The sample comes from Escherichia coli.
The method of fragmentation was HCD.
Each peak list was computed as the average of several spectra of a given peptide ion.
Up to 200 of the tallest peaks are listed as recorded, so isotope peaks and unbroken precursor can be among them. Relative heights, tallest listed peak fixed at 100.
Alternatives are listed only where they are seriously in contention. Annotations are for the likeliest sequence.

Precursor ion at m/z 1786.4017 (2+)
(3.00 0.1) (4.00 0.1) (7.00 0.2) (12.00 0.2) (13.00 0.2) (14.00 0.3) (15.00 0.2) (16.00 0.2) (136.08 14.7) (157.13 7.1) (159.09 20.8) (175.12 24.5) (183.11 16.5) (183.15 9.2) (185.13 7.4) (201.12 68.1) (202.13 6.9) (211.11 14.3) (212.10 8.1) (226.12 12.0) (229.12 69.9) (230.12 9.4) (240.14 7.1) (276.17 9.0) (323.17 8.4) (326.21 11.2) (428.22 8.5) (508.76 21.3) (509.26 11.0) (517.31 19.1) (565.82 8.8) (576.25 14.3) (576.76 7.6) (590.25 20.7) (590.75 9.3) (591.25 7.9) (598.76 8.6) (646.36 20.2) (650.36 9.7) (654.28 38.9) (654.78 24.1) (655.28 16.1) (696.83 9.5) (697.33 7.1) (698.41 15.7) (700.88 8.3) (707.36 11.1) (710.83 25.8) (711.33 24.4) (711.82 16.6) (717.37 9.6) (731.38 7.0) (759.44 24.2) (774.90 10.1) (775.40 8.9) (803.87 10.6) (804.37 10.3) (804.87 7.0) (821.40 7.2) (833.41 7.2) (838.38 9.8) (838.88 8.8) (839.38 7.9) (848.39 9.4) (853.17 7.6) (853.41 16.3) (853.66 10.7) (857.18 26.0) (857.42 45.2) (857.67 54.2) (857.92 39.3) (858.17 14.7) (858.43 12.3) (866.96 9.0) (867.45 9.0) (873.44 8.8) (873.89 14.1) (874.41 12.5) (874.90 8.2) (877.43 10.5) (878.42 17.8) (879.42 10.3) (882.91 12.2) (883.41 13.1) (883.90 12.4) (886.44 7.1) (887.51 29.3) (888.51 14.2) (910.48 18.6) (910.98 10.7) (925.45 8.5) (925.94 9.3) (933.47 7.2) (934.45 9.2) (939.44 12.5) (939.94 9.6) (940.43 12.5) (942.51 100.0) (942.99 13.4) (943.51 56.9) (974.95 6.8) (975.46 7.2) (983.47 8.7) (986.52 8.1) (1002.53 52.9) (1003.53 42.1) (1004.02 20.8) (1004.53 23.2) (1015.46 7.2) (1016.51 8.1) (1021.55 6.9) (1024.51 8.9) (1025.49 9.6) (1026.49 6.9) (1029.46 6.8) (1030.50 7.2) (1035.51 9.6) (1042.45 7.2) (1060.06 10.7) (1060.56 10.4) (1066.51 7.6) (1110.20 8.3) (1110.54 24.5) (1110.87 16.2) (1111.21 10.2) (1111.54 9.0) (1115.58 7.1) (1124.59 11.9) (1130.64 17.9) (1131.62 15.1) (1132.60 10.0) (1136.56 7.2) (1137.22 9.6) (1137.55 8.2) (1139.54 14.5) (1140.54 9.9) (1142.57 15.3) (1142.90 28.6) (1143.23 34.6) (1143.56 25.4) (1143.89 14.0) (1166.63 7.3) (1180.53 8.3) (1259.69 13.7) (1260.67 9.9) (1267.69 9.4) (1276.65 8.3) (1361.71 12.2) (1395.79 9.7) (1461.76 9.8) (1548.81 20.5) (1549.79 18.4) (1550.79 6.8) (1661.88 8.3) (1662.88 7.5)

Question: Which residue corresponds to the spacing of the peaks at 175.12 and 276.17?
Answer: The gap equals 101.05 and corresponds to threonine (T), which has a residue mass of 101.05.

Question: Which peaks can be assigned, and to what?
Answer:
y1+ 175.12
y2+ 276.17
y4+ 517.31
y5+ 646.36
y6+ 759.44
y7+ 887.51
y8+ 1002.53
y9+ 1130.64
y12+ 1461.76
y13+ 1548.81
y14+ 1661.88
y15++ 866.96
y16++ 910.48
y18++ 1060.06
b2+ 229.12
y19-NH3++ 1115.58
b2-H2O+ 211.11
b22-H2O++ 1276.65
a2+ 201.12
internal PPQ 323.17
W immonium 159.09
a2+ M+1 202.13
b2+ M+1 230.12
y15++ M+1 867.45
y7+ M+1 888.51
y16++ M+1 910.98
y8+ M+1 1003.53
y8+ M+2 1004.53
y18++ M+1 1060.56
y13+ M+1 1549.79
y13+ M+2 1550.79
y14+ M+1 1662.88

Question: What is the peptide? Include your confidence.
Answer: EVLPPQHNC[Carbamidomethyl]LHQLWSALSTTEKDQLEQITR, probability 99%

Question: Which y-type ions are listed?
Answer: y1, y2, y4, y5, y6, y7, y8, y9, y12, y13, y14, y15, y16 and y18.

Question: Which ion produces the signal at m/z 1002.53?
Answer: The signal at m/z 1002.53 corresponds to y8+, namely the last 8 residues (DQLEQITR), charge 1+.

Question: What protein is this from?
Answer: Transcriptional repressor MprA (mprA, P0ACR9), residues 127 to 156.

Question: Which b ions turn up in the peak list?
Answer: b2.